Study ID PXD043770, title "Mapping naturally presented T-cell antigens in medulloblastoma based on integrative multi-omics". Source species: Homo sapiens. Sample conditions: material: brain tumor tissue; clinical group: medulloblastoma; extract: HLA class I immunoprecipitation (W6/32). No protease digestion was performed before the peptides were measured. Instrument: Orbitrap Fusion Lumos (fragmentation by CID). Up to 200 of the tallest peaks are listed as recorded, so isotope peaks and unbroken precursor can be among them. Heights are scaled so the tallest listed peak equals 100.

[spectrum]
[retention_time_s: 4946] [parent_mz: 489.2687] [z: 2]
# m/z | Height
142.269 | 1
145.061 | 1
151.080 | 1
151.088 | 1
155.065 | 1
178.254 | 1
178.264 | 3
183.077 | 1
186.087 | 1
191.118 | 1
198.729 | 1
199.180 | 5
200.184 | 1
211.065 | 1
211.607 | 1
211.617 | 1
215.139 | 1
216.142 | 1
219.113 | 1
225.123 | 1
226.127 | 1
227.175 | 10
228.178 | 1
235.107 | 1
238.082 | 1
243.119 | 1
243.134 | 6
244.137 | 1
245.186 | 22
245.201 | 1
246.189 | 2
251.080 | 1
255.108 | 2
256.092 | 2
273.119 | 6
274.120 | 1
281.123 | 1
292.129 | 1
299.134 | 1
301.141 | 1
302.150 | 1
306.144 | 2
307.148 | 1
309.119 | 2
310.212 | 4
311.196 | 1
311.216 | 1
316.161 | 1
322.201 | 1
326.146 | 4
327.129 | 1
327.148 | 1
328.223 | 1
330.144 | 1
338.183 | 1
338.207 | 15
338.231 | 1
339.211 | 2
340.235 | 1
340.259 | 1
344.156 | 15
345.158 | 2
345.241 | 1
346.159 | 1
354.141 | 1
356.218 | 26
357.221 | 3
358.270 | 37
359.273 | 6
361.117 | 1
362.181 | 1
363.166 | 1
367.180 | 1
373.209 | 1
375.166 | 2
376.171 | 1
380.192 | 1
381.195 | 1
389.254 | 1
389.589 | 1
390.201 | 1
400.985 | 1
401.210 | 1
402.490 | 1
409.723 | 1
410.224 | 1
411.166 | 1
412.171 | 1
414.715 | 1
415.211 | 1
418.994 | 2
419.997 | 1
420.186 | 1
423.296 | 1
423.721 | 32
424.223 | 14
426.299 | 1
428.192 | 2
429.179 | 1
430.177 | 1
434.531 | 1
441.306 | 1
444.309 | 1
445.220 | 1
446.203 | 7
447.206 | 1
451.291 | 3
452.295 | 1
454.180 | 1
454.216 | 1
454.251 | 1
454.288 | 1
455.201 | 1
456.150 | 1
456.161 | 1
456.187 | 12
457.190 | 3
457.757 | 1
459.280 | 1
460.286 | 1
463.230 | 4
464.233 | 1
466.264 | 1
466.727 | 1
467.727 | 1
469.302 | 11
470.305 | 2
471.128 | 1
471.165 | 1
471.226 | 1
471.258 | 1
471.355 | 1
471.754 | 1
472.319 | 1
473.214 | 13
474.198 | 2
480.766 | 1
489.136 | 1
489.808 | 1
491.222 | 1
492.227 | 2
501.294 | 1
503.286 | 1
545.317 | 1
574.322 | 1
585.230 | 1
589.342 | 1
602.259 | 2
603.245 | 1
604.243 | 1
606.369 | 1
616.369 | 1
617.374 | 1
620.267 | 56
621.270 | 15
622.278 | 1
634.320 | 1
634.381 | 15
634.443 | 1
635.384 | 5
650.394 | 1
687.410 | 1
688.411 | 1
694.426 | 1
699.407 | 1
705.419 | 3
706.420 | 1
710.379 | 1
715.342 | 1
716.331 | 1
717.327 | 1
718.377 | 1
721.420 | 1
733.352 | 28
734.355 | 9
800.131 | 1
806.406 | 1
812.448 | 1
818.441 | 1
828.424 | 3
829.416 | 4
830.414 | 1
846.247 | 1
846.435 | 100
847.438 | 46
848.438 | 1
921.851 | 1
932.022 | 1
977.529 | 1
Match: SGQAFELIL (0.99)
Calculated mass: 976.5229 Da; Mass error: -0.1 ppm; Measured neutral mass: 976.523 Da
Explained peaks: 245.186 (y2), 358.270 (y3), 634.381 (y5), 705.419 (y6), 145.061 (b2), 273.119 (b3), 344.156 (b4), 491.222 (b5), 620.267 (b6), 733.352 (b7), 846.435 (b8), 227.175 (y2-H2O), 340.259 (y3-H2O), 469.302 (y4-H2O), 616.369 (y5-H2O), 687.410 (y6-H2O), 255.108 (b3-H2O), 256.092 (b3-NH3), 326.146 (b4-H2O), 327.129 (b4-NH3), 473.214 (b5-H2O), 474.198 (b5-NH3), 602.259 (b6-H2O), 603.245 (b6-NH3), 715.342 (b7-H2O), 716.331 (b7-NH3), 828.424 (b8-H2O), 829.416 (b8-NH3), 316.161 (a4), 463.230 (a5), 818.441 (a8), 977.529 (p), 186.087 (int(GQ)), 191.118 (int(AF-CO)), 215.139 (int(EL-CO)), 219.113 (int(AF)), 225.123 (int(EL-H2O)), 243.134 (int(EL)), 338.207 (int(ELI-H2O)), 356.218 (int(ELI)), 390.201 (int(FEL)), 503.286 (int(FELI)), 216.142 (int(EL-CO) 13C), 228.178 (y2-H2O 13C), 244.137 (int(EL) 13C), 246.189 (y2 13C), 274.120 (b3 13C), 327.148 (b4-H2O 13C), 339.211 (int(ELI-H2O) 13C), 345.158 (b4 13C), 346.159 (b4 13C2), 357.221 (int(ELI) 13C), 359.273 (y3 13C), 464.233 (a5 13C), 470.305 (y4-H2O 13C), 604.243 (b6-NH3 13C), 617.374 (y5-H2O 13C), 621.270 (b6 13C), 622.278 (b6 13C2), 635.384 (y5 13C), 688.411 (y6-H2O 13C), 706.420 (y6 13C), 734.355 (b7 13C), 830.414 (b8-NH3 13C), 847.438 (b8 13C), 848.438 (b8 13C2)